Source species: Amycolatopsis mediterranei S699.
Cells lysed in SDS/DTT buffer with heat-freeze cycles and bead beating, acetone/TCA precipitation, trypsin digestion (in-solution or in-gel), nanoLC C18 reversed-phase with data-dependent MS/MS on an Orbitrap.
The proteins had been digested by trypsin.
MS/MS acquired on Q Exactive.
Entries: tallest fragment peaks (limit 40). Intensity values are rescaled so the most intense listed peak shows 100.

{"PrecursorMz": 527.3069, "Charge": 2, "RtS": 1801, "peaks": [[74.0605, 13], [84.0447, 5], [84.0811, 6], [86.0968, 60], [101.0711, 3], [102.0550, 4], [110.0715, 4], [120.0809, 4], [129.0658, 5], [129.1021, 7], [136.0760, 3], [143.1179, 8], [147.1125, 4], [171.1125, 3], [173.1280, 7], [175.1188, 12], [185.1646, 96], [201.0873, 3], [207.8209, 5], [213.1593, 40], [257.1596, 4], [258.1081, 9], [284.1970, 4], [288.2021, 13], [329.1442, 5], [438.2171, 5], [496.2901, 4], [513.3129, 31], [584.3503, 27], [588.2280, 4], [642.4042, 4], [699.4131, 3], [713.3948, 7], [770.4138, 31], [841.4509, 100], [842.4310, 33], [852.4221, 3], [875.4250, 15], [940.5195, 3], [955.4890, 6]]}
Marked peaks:
* 175.1188 = y1 +R
* 513.3129 = y5
* 257.1596 = y5++
* 584.3503 = y6 +A
* 713.3948 = y7 +E
* 770.4138 = y8 +G
* 841.4509 = y9 +A
* 940.5195 = y10 +V
* 213.1593 = b2 +LV
* 284.1970 = b3 +A
* 496.2901 = y5-NH3
* 185.1646 = a2
* 101.0711 = int AG-CO
* 129.0658 = int AG
* 143.1179 = int VA-CO
* 171.1125 = int VA
* 201.0873 = int EA
* 258.1081 = int AGE
* 329.1442 = int AGEA
* 84.0447 = imm E-H2O
* 86.0968 = imm L/I
* 102.0550 = imm E
Peptide: LVAGEAPAAVR 99%
Molecular formula: C46H80N14O14; Precursor mass error: +1.3 ppm; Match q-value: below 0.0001; Protein match: TetR family transcriptional regulator (RAM_13415, A0A9R0U817); Position in protein: 62-72; Order taken from the database: P7-V10